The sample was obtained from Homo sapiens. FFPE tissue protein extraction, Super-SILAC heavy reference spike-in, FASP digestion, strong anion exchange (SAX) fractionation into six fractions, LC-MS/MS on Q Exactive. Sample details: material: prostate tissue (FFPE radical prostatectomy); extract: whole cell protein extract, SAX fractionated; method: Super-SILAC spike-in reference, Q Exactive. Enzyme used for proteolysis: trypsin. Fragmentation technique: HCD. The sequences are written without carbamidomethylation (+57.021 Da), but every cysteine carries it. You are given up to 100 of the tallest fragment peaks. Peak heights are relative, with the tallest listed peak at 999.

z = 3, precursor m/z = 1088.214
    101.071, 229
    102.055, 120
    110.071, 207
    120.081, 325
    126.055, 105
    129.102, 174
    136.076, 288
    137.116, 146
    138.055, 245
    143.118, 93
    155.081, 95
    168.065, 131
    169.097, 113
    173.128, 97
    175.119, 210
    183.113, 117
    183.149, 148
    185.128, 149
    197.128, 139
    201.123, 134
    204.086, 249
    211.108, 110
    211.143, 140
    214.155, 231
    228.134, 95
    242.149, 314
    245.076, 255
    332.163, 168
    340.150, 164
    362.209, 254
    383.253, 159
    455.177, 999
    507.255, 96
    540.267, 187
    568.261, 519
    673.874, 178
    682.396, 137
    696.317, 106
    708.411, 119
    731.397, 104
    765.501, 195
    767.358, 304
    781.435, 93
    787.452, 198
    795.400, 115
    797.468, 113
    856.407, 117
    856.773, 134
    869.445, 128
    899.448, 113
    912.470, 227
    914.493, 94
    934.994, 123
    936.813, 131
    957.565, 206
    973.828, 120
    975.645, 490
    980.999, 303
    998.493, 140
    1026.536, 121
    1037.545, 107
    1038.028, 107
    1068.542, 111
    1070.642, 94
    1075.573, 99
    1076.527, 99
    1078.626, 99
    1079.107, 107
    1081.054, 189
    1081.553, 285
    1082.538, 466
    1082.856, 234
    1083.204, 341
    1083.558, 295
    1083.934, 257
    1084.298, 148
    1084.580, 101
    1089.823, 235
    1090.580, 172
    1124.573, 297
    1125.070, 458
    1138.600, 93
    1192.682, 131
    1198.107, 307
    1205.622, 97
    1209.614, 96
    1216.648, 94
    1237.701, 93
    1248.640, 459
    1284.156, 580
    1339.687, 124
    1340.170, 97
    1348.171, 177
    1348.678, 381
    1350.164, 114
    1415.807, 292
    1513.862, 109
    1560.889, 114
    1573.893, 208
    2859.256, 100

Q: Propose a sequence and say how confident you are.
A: (pyro)-QVEDLQATFSSIHSFQDLSSSILAQSRER, probability 0.99

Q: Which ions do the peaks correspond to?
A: 455.18 = b4; 1284.16 = y23²⁺; 568.26 = b5; 1082.54 = p-NH3³⁺; 1248.64 = y22²⁺; 1125.07 = y20²⁺ 13C; 1348.68 = y24²⁺ 13C; 120.08 = Imm-F; 1198.11 = y21²⁺; 767.36 = b7; 981.00 = y17²⁺; 1124.57 = y20²⁺; 1081.55 = y19²⁺ 13C; 101.07 = Imm-Q; 912.47 = y16²⁺; 175.12 = y1; 110.07 = Imm-H; 1081.05 = y19²⁺; 540.27 = a5; 673.87 = y12²⁺; 1348.17 = y24²⁺; 340.15 = b3; 1339.69 = y24-NH3²⁺; 102.06 = Imm-E; 183.11 = a2; 1350.16 = b25-NH3²⁺; 211.11 = b2; 1037.55 = y18²⁺; 696.32 = b6; 731.40 = y13²⁺; 1216.65 = y11-NH3